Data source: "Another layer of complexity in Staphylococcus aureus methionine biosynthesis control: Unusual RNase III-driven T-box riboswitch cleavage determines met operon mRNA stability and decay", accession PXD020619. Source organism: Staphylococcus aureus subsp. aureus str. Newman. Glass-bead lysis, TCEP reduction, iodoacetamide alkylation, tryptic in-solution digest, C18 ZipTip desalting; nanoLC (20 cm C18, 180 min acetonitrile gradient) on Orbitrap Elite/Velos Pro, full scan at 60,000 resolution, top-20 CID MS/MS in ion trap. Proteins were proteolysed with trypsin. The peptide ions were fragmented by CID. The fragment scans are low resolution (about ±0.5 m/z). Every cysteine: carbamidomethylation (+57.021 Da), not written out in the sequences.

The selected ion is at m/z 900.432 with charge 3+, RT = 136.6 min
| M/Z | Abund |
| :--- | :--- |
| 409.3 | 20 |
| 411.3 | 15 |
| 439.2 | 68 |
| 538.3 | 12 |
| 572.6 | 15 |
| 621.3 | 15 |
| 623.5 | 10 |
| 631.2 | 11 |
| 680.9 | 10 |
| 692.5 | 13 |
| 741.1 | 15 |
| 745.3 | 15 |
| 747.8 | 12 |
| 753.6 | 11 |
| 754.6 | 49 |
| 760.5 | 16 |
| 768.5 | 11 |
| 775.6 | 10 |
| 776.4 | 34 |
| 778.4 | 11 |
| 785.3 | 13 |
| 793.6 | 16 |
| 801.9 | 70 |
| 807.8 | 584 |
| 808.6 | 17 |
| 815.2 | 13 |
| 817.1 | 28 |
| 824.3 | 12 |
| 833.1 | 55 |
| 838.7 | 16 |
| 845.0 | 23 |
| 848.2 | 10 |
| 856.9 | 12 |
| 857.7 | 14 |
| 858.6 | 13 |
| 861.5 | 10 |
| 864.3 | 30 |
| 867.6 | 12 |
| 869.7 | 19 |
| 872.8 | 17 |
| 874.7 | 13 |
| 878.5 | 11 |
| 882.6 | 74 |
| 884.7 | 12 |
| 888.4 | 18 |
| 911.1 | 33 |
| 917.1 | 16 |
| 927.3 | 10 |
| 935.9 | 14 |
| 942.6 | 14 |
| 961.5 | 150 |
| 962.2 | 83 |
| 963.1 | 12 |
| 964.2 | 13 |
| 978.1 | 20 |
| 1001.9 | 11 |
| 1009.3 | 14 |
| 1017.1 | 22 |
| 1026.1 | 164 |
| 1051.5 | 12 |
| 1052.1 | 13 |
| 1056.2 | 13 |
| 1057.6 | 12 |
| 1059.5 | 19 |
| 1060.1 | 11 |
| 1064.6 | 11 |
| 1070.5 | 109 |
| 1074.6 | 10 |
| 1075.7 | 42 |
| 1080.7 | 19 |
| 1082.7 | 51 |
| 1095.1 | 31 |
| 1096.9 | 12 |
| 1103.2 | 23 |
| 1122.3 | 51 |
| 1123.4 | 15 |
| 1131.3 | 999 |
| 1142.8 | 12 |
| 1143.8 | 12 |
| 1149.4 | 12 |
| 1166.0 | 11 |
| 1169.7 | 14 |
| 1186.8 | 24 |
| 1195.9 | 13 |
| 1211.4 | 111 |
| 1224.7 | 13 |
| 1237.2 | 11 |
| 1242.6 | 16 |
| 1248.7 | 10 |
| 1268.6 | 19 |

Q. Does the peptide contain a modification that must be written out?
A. Modifications to report: none.

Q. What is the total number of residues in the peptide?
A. 24 residues in total.

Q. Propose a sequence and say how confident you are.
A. YDCPLETGVIAYLEGNGSHTIAYR [0.99]

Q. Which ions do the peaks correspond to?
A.
b(3) 439.2
y(21)+++ 754.6
y(14)++ 776.4
y(22)+++ 807.8
y(16)++ 882.6
y(17)++ 911.1
y(18)++ or b(18)-H2O++ 961.5
y(19)-H2O++ 1017.1
y(19)++ 1026.1
y(10) 1075.7
y(20)++ 1082.7
y(21)-H2O++ 1122.3
y(21)++ 1131.3
y(22)++ 1211.4

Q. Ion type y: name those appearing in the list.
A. y10, y14, y16, y17, y19, y20, y21 and y22.

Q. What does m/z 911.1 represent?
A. The peak at m/z 911.1 is assigned to y(17)++, which represents the last 17 residues (GVIAYLEGNGSHTIAYR), charge 2+.

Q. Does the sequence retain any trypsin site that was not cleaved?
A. There are none.